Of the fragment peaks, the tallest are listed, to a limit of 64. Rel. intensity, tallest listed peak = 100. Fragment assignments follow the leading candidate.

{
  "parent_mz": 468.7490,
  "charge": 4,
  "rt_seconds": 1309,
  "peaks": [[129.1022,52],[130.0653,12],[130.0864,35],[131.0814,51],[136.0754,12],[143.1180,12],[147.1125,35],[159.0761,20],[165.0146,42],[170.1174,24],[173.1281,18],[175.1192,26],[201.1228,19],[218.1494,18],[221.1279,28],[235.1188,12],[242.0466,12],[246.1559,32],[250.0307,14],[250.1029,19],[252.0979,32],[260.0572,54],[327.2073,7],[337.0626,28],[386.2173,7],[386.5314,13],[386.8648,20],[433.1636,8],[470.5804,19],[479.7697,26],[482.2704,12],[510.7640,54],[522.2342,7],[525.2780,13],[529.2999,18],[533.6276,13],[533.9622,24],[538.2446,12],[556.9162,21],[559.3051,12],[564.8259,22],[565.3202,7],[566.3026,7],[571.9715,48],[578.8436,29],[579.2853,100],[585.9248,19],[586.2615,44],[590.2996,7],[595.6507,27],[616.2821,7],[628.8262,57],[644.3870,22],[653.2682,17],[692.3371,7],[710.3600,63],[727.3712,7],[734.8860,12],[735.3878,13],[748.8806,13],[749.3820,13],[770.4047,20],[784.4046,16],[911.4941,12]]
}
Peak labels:
ion	m/z
y1	147.1125
y2	218.1494
y9^2	479.7697
y10^2	529.2999
y11^2	564.8259
y14^3	533.6276
y15^3	571.9715
y16^3	595.6507
b2	159.0761
b5	616.2821
y1-H2O	129.1022
y1-NH3	130.0864
y2-NH3	201.1228
a2	131.0814
y14^3 iso1	533.9622
ID: SADRWQAVAEREAALAK
Reliability: almost certain
Other contenders: none in contention
Mods: none
Mass error: +1.0 ppm
Intensity explained: 28%
Cleavages seen: 9 of 16
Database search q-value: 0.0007
Organism: Caulobacter vibrioides

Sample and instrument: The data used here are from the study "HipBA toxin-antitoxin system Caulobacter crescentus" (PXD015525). The specimen is from Caulobacter vibrioides NA1000. Sample conditions: strain: NA1000; material: cells; genotype: wild type; time: exponential phase; medium: PYE; extract: SCX fraction, IMAC phosphopeptide enrichment. The digest was prepared with trypsin. For these measurements the instrument was Q Exactive and fragmentation was done by HCD.